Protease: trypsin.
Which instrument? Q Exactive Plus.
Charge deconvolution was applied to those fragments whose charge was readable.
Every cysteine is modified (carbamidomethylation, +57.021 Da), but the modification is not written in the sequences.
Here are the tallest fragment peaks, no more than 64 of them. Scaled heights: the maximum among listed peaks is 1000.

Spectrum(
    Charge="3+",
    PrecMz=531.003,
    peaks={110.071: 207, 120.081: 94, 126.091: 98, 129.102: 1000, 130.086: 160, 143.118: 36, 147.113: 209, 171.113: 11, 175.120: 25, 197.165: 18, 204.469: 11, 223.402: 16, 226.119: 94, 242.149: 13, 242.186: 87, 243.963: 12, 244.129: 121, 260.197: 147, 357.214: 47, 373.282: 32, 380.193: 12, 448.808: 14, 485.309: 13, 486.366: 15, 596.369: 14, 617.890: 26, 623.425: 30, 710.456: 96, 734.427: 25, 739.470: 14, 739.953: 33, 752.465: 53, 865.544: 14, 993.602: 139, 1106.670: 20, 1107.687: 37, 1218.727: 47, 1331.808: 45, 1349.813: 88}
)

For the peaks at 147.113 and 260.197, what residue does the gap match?
The gap comes to 113.084. The residue that fits is leucine or isoleucine (L/I), residue mass 113.084.

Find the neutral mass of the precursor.
(m/z − 1.00728) × 3 = 1589.987 Da.

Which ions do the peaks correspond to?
{"147.113": "y1 +K", "260.197": "y2 +L", "373.282": "y3 +L", "486.366": "y4 +L", "623.425": "y5 +H", "752.465": "y6 +E", "865.544": "y7 +L", "993.602": "y9 +GA", "617.890": "y11++ +KI", "1349.813": "y12 +D", "739.470": "y13++ +K", "242.186": "b2 +IK", "357.214": "b3 +D", "485.309": "b4 +K", "1218.727": "b11", "1331.808": "b12 +L", "129.102": "y1-H2O", "130.086": "y1-NH3", "143.118": "int IG-CO", "171.113": "int IG", "242.149": "int IGA", "244.129": "int KD", "380.193": "int LEH", "110.071": "immonium H"}

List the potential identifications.
IKDKIGALEHLLLK
Probability correct: 99%

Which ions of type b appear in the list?
b2, b3, b4, b11 and b12.

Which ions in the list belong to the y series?
y1, y2, y3, y4, y5, y6, y7, y9, y11, y12 and y13.